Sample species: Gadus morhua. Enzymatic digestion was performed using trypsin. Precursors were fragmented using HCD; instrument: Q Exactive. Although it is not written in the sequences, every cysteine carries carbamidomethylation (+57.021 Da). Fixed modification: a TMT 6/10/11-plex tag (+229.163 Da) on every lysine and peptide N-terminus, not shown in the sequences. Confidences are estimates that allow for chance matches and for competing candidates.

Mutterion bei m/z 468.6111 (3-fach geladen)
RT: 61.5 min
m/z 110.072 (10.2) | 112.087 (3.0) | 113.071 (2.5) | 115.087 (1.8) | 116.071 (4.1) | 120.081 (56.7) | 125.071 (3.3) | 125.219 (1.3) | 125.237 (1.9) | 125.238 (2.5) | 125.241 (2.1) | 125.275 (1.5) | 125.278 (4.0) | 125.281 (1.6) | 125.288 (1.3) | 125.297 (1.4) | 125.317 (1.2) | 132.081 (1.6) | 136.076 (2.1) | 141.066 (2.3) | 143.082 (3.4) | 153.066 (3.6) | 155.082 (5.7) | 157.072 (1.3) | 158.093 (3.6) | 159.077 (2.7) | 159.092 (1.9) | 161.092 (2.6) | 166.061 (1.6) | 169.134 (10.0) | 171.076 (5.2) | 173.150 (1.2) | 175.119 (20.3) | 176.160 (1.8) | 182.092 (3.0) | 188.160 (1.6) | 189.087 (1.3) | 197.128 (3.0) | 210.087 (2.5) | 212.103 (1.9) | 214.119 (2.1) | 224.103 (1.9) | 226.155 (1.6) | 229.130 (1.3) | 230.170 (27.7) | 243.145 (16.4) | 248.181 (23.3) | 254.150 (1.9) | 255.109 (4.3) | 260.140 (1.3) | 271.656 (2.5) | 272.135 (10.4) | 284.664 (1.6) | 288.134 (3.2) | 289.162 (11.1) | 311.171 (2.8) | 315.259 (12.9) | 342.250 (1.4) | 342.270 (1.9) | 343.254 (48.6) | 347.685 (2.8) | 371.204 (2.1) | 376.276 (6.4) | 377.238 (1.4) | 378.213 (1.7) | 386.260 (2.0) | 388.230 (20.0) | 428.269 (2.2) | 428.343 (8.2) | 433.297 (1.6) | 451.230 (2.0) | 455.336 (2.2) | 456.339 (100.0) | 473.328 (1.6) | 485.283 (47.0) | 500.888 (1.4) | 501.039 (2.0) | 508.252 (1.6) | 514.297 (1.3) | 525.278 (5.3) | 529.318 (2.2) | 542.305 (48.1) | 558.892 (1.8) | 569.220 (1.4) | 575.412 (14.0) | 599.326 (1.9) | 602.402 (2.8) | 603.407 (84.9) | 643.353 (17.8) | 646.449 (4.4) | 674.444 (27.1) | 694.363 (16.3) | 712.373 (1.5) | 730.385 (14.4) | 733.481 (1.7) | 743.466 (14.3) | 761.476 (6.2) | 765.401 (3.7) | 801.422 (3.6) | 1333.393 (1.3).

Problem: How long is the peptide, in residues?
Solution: The peptide has 11 residues.

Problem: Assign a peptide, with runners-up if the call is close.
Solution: LLFASTGPVNR
Assignment confidence: firm

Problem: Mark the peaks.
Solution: 175.119: y1 +R | 289.162: y2 +N | 388.230: y3 +V | 485.283: y4 +P | 243.145: y4(2+) | 542.305: y5 +G | 271.656: y5(2+) | 643.353: y6 +T | 730.385: y7 +S | 801.422: y8 +A | 343.254: b1 +L | 456.339: b2 +L | 603.407: b3 +F | 674.444: b4 +A | 761.476: b5 +S | 158.093: y1-NH3 | 272.135: y2-NH3 | 371.204: y3-NH3 | 525.278: y5-NH3 | 712.373: y7-H2O | 743.466: b5-H2O | 315.259: a1 | 428.343: a2 | 575.412: a3 | 646.449: a4 | 733.481: a5 | 141.066: int. AS-H2O | 155.082: int. GP | 159.077: int. AS | 161.092: int. ST-CO | 169.134: int. PV-CO | 171.076: int. ST-H2O | 189.087: int. ST | 197.128: int. PV | 214.119: int. VN | 254.150: int. GPV | 311.171: int. PVN | 112.087: immonium R-NH3 | 120.081: immonium F | 230.170: tag ion